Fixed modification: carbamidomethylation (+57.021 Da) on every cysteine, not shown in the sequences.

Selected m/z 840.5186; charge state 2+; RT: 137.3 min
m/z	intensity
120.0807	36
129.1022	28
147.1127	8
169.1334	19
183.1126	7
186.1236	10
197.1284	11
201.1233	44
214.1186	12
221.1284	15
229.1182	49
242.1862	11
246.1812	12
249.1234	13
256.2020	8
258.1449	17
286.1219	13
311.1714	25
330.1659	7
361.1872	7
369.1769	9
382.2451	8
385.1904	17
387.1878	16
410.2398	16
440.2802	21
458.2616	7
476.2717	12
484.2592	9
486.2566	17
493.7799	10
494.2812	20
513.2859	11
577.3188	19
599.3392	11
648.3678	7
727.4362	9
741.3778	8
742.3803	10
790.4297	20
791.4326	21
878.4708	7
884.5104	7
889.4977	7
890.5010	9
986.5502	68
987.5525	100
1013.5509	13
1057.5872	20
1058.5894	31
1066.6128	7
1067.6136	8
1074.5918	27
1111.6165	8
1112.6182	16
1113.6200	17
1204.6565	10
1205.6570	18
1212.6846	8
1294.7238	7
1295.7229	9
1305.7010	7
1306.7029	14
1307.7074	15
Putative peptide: no reliable match

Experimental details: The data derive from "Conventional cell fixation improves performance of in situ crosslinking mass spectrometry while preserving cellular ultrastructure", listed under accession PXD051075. Species listed for the study: Escherichia coli and Homo sapiens. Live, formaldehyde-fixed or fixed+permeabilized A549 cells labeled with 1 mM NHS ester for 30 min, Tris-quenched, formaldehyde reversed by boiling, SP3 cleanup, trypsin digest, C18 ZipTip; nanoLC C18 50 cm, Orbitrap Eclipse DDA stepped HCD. The sample: strain: A549; material: cells; treatment: no fixation; dose: 1 mM labeling reagent; time: 30 min labeling; medium: Ham's F-12K with 10% FBS. The digesting enzyme was trypsin. Instrument: Orbitrap Eclipse (fragmentation by HCD).